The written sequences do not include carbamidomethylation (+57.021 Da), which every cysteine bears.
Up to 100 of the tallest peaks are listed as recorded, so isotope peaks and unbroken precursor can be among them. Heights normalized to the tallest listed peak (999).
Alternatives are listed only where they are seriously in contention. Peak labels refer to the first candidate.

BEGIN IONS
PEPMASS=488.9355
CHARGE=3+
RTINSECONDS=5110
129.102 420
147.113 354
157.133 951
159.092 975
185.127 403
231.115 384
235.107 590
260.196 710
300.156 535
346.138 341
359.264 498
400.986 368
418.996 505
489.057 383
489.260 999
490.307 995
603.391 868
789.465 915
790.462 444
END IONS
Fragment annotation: y_1 = 147.11, y_2 = 260.20, y_3 = 359.26, y_5 = 603.39, y_6 = 789.47, b_2 = 185.13, b_3 = 300.16, y_1-H2O = 129.10, a_2 = 157.13, internal-MV = 231.12, immonium W = 159.09, y_6 M+1 = 790.46
Best hit: ALDFTQWLMVLK [confident]
Calculated monoisotopic mass: 1463.7847 Da
Precursor error: +0.0 ppm
Backbone bonds with an ion: 7 of 11
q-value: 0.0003
Protein: Sarcoplasmic/endoplasmic reticulum calcium ATPase 1 (Atp2a1, Q8R429)
Taxon: Mus musculus
Order taken from the database: A1-L2, F4-Q6, L8-M9

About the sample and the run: The sample was prepared from Mus musculus. The study asks whether the muscle-specific E3 ubiquitin ligase MuRF1 is required for muscle wasting caused by pancreatic cancer. Wild-type and MuRF1 knockout mice received orthotopic KPC pancreatic tumor cells or saline (sham), and tibialis anterior muscles were collected over tumor progression. This dataset covers the ubiquitinome, measured on pooled muscle samples per group. Sample conditions: material: tibialis anterior muscle (pooled); extract: diGly (K-ε-GG) ubiquitin remnant peptide enrichment. The proteins were cleaved with trypsin. Fragmentation: HCD; instrument: Orbitrap Fusion Lumos.